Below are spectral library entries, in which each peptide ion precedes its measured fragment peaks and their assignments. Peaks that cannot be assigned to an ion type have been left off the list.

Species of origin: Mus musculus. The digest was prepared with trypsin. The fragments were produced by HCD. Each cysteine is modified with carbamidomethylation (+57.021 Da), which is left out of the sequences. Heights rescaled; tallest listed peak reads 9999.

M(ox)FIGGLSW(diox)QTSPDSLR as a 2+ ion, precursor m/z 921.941
```text
> 120.081   491 <imm F>
> 175.119   1609 <y1>
> 228.134   654 <IGG internal>
> 231.113   1009 <b2-CH4SO>
> 267.116   6489 <a2>
> 288.203   406 <y2>
> 295.111   6786 <b2>
> 344.197   1716 <b3-CH4SO>
> 375.235   2785 <y3>
> 380.200   462 <a3>
> 390.185   622 <b3-H2O>
> 401.219   556 <b4-CH4SO>
> 408.195   7031 <b3>
> 458.240   595 <b5-CH4SO>
> 465.217   339 <b4>
> 490.263   263 <y4>
> 494.244   425 <a5>
> 522.238   701 <b5>
> 570.288   337 <y5-NH3>
> 571.325   635 <b6-CH4SO>
> 587.315   4443 <y5>
> 607.328   568 <a6>
> 635.322   337 <b6>
> 674.348   2751 <y6>
> 774.888   254 <y14²⁺>
> 775.395   2839 <y7>
> 886.426   393 <y8-NH3>
> 903.454   1335 <y8>
> 1104.497   1115 <y9-NH3>
> 1121.523   1775 <y9>
> 1191.537   267 <y10-NH3>
> 1208.555   5737 <y10>
> 1321.640   1383 <y11>
> 1378.661   2595 <y12>
> 1417.673   411 <y13-H2O>
> 1418.665   438 <y13-NH3>
> 1435.682   9999 <y13>
> 1548.766   2186 <y14>
```
Probability correct: 90%